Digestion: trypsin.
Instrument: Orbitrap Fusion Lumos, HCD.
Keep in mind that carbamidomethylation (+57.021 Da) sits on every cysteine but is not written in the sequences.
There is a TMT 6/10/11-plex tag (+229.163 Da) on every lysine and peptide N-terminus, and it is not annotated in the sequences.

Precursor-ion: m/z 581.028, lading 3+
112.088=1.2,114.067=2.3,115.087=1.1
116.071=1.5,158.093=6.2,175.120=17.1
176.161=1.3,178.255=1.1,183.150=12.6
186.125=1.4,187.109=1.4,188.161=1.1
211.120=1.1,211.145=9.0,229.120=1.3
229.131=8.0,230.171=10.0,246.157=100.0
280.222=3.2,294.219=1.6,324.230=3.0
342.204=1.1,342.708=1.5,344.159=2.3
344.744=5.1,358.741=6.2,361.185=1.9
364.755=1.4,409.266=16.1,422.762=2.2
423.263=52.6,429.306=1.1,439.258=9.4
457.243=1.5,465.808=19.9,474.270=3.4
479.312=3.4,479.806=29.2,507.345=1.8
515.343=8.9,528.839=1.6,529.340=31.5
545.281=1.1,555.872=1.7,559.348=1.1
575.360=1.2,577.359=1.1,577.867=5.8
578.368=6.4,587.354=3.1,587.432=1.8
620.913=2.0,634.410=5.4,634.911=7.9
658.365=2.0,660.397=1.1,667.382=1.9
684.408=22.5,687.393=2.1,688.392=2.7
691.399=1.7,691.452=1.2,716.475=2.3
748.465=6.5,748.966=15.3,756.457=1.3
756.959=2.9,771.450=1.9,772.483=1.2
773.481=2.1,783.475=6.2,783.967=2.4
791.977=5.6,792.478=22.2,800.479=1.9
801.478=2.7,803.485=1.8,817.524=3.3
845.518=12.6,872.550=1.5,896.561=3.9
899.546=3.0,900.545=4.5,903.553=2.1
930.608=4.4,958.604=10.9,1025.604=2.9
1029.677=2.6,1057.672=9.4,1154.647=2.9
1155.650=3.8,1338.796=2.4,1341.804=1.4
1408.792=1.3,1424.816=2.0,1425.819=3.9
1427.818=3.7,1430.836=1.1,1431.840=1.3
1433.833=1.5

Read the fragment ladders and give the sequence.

Precursor neutral mass is 1740.062 Da (m/z 581.028, charge state 3+).

From the C-terminus, the y series, with water plus one proton (19.018) as its origin:
y1 175.120: +156.102 = R
y2 246.157: +71.037 = A
y3 361.185: +115.028 = D
y4 474.270: +113.085 = L/I
y5 587.354: +113.084 = L/I
y6 684.408: +97.054 = P
y7 783.475: +99.067 = V
y8 896.561: +113.086 = L/I
y9 1025.604: +129.043 = E
y10 1154.647: +129.043 = E
Remaining mass between the last y ion and MH+: 586.42 = K(+229.16) with the terminal +229.16

b ions: N-terminus first, starting mass one proton (1.007):
b1 587.432: +586.425 = K(+229.16) with the terminal +229.16
b2 716.475: +129.043 = E
b3 845.518: +129.043 = E
b4 958.604: +113.086 = L/I
b5 1057.672: +99.068 = V

Result: KEEIVPILDAR, 1740.055 Da (calculated). The mass differences alone cannot distinguish L from I.

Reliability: high
Fragment assignments: 175.12 -> y1 | 246.16 -> y2 | 361.19 -> y3 | 474.27 -> y4 | 587.35 -> y5 | 684.41 -> y6 | 342.71 -> y6(2+) | 783.48 -> y7 | 896.56 -> y8 | 1025.60 -> y9 | 1154.65 -> y10 | 587.43 -> b1 | 294.22 -> b1(2+) | 716.48 -> b2 | 358.74 -> b2(2+) | 845.52 -> b3 | 423.26 -> b3(2+) | 958.60 -> b4 | 479.81 -> b4(2+) | 1057.67 -> b5 | 529.34 -> b5(2+) | 577.87 -> b6(2+) | 634.41 -> b7(2+) | 748.47 -> b9(2+) | 158.09 -> y1-NH3 | 229.13 -> y2-NH3 | 344.16 -> y3-NH3 | 457.24 -> y4-NH3 | 667.38 -> y6-NH3 | 817.52 -> a3 | 930.61 -> a4 | 1029.68 -> a5 | 183.15 -> int. PI-CO | 211.15 -> int. PI | 229.12 -> int. LD | 324.23 -> int. PIL | 342.20 -> int. EIV | 439.26 -> int. EIVP | 112.09 -> imm R-NH3 | 230.17 -> whole tag | 578.37 -> b6(2+) isotope | 634.91 -> b7(2+) isotope | 1155.65 -> y10 isotope